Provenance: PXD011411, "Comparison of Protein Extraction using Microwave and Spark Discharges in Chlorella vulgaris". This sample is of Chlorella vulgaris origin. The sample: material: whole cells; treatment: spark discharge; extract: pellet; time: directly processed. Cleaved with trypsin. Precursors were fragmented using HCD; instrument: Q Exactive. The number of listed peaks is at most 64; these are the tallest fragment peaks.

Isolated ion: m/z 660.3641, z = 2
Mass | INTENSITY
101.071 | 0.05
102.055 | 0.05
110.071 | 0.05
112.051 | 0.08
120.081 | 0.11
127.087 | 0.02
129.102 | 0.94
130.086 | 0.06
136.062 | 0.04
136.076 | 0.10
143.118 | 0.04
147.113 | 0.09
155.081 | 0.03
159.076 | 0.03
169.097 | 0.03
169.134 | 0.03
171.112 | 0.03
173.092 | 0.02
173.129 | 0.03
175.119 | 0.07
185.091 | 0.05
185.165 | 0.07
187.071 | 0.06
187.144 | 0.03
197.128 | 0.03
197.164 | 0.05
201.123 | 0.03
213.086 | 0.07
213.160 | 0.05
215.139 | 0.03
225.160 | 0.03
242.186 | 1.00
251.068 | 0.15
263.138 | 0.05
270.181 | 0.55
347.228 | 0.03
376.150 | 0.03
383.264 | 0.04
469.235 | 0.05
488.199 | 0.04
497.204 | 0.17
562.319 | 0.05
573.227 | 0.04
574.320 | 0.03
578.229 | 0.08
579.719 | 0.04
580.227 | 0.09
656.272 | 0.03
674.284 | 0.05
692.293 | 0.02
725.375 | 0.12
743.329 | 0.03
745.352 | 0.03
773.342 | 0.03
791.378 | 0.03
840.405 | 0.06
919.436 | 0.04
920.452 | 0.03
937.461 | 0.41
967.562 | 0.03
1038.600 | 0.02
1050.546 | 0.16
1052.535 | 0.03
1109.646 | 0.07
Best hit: (cam)-VLLPDYGGTTVK - moderate
Precursor neutral mass: 1318.714 Da
Interpreted peaks:
mz,ion
129.102,a1
130.086,y1-NH3
136.076,imm Y
147.113,y1
159.076,internal GT
173.129,internal TV-CO
185.091,internal PD-CO
201.123,internal TV
213.086,internal PD
242.186,a2
270.181,b2
347.228,y3
376.150,internal PDY
383.264,b3
469.235,y9^2+
562.319,y6
725.375,y7
840.405,y8
937.461,y9
1050.546,y10